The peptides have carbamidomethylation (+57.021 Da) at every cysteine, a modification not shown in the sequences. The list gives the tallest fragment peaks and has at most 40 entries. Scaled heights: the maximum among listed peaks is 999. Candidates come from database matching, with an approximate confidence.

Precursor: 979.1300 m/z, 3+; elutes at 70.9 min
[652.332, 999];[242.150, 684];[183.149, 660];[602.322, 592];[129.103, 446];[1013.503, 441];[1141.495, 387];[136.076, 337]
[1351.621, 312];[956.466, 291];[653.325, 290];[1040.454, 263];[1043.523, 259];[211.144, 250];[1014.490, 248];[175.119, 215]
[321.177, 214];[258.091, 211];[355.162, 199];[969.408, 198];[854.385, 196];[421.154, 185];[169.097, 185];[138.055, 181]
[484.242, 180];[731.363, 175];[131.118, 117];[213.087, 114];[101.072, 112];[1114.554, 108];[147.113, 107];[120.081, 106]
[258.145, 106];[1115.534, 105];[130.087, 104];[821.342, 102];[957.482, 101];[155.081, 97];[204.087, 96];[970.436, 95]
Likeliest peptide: IQVSSEKEAAPDAGAEPITADSDPAYSSK at M+1 (prob. 90%)
Chemical formula: C124H196N32O50 | Theoretical neutral mass: 2933.3778 Da | Order not fixed by the main ion series: I1-Q2, V3-A10, P11-E16, P17-I18, S22-D23, P24-A25
Labelled peaks: 147.113: y1; 321.177: y3; 484.242: y4; 652.332: y6; 854.385: y8; 969.408: y9; 1040.454: y10; 1141.495: y11; 1351.621: y13; 242.150: b2; 1043.523: b10; 129.103: y1-18; 130.087: y1-17; 169.097: internal-AP; 183.149: internal-PI-28; 211.144: internal-PI; 213.087: internal-PD; 258.145: internal-EK; 355.162: internal-AAPD; 101.072: imm. Q; 136.076: imm. Y

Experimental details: Taxon: Homo sapiens. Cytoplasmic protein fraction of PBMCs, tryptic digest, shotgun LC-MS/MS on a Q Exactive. Recorded for this sample: material: peripheral blood mononuclear cells; treatment: inflammatory stimulation plus dexamethasone; extract: cytoplasmic proteins. Protein cleavage by trypsin. These are HCD spectra.